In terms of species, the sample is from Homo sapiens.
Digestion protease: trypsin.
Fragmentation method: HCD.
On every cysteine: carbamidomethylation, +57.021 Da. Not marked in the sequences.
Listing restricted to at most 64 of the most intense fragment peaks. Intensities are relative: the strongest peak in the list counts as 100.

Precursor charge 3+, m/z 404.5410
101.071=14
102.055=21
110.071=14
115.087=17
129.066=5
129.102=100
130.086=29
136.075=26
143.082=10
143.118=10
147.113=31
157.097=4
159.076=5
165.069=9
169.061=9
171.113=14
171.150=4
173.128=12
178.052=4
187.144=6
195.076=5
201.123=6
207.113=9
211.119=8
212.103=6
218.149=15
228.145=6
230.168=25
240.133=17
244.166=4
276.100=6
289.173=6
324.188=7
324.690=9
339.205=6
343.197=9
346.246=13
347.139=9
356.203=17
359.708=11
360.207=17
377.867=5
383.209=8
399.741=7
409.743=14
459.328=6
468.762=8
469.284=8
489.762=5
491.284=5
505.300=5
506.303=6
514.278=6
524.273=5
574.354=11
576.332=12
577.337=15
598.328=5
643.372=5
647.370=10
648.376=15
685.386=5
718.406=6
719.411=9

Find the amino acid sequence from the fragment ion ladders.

Converting the precursor at m/z 404.5410 (3+) to neutral mass gives 1210.601 Da.

y series from the C-terminal end, starting value H2O + H+ (19.018):
y1 147.113: +128.095 = K
y2 218.149: +71.036 = A
y3 346.246: +128.097 = K
y4 459.328: +113.082 = L/I
y5 574.354: +115.026 = D
Final y -> MH+: 637.25 = unidentified residues

The b ladder begins at 1.007 (a proton) and is read from the N-terminus:
b2 276.100: +275.093 = a gap consistent with M(+15.99) + Q
b3 347.139: +71.039 = A

Given the precursor mass, the b ion at 347.139 and the y ion at 574.354 break bonds that are 291.12 apart: a gap consistent with Q + Y

Sequence with mass gaps: <gap 275.093>A<gap 291.12>DLKAK. L stands for leucine or isoleucine, which have the same mass.

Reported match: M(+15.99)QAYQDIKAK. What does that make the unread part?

- M(+15.99)Q: calculated 275.094, observed 275.093
- YQ: calculated 291.122, observed 291.12
Total: 1210.602 Da calculated, 1210.601 Da from the precursor.

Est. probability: 99%
Assignments: imm Q (101.071), y1-H2O (129.102), y1-NH3 (130.086), imm Y (136.075), y1 (147.113), y2-NH3 (201.123), b2-CH4SO (212.103), y2 (218.149), y4²⁺ (230.168), b2 (276.100), y6-NH3²⁺ (343.197), y3 (346.246), b3 (347.139), prec-CH4SO³⁺ (383.209), y4 (459.328), y8²⁺ (468.762), y9-NH3²⁺ (524.273), y5 (574.354), y6-NH3 (685.386)